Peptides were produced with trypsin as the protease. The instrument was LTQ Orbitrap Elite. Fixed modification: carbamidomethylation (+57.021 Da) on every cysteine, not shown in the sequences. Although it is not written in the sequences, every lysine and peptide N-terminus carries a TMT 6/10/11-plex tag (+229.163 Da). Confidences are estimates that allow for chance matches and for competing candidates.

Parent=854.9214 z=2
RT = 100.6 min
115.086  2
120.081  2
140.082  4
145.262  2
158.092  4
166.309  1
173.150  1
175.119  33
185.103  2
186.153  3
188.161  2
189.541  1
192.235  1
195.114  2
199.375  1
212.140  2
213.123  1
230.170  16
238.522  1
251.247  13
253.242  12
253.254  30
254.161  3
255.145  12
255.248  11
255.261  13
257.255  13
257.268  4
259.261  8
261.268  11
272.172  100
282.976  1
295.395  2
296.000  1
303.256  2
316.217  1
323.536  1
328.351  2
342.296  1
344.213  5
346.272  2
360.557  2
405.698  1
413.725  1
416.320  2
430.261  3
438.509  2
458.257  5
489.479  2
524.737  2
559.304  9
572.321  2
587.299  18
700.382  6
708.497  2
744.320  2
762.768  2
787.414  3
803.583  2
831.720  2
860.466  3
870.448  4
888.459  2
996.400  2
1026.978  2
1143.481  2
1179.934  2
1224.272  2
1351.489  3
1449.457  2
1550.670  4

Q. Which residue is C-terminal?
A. R, arginine.

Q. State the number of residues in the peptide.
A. Peptide length = 13 residues.

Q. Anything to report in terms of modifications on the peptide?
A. No.

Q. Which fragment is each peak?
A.
175.119 → y1
272.172 → y2
344.213 → b1
458.257 → b2
587.299 → b3
700.382 → b4
787.414 → b5
888.459 → b6
158.092 → y1-17
254.161 → y2-18
255.145 → y2-17
870.448 → b6-18
316.217 → a1
430.261 → a2
559.304 → a3
860.466 → a6
120.081 → imm. F
230.170 → tag ion

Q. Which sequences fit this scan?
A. NNEISTAFDTDPR
Reliability: almost certain, 99%

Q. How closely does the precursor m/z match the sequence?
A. With a calculated m/z of 854.9206, the error comes to +0.9 ppm.